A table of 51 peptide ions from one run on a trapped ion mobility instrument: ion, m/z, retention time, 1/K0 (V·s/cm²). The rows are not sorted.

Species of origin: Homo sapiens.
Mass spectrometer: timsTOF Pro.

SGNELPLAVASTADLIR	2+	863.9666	82.0	1.101
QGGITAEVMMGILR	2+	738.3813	83.6	1.005
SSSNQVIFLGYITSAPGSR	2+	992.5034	79.7	1.175
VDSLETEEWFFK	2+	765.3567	80.0	1.025
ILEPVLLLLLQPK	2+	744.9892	108.6	1.089
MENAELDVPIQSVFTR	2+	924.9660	80.2	1.127
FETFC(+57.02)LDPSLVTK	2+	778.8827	76.9	1.040
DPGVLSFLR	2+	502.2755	77.0	0.842
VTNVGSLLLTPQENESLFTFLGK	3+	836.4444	104.5	0.955
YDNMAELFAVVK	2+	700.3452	82.2	0.973
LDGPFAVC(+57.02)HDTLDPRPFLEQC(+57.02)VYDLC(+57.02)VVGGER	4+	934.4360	98.0	0.930
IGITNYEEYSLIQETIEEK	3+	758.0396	86.0	0.970
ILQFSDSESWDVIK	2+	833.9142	78.2	1.087
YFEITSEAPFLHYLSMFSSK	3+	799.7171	103.8	0.940
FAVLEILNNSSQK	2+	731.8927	74.4	1.045
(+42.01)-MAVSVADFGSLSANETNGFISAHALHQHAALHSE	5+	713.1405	72.8	0.971
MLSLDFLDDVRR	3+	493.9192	78.7	0.788
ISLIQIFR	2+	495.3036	80.1	0.845
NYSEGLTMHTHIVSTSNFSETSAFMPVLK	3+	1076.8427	75.9	1.119
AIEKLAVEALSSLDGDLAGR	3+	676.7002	88.7	0.973
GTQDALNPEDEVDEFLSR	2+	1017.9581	84.5	1.155
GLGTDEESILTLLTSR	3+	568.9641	96.6	0.857
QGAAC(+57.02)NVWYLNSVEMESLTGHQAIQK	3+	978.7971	76.1	1.117
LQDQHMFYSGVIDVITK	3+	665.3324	76.4	0.869
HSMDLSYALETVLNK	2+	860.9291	80.5	1.112
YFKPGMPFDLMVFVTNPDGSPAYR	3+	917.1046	100.7	1.000
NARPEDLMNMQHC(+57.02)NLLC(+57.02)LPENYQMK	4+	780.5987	74.0	0.880
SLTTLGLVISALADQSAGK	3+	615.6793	102.1	0.930
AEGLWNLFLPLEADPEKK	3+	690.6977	99.5	0.947
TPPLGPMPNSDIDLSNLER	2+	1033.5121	76.4	1.205
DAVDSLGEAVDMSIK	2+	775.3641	74.8	1.028
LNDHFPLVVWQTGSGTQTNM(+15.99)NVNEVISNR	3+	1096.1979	76.4	1.084
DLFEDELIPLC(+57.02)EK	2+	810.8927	88.5	1.057
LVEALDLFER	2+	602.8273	77.1	0.910
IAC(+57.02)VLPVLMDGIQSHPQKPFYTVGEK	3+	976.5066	79.2	1.134
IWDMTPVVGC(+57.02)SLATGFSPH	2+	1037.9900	89.5	1.184
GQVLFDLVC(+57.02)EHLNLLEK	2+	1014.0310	94.5	1.234
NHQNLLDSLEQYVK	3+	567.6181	74.9	0.857
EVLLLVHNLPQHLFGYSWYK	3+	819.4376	90.1	0.994
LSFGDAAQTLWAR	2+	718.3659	76.0	1.007
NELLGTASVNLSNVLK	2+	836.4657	79.4	1.107
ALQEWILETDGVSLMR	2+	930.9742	90.4	1.135
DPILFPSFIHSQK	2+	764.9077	72.7	1.097
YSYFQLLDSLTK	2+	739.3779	93.6	1.003
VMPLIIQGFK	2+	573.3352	74.6	0.885
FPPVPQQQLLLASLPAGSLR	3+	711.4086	92.7	1.002
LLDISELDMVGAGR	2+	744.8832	80.8	1.012
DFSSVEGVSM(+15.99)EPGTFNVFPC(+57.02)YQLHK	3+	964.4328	81.3	1.008
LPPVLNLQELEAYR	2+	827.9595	86.1	1.054
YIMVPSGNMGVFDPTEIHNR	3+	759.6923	73.5	0.954
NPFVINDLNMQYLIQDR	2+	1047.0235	92.5	1.185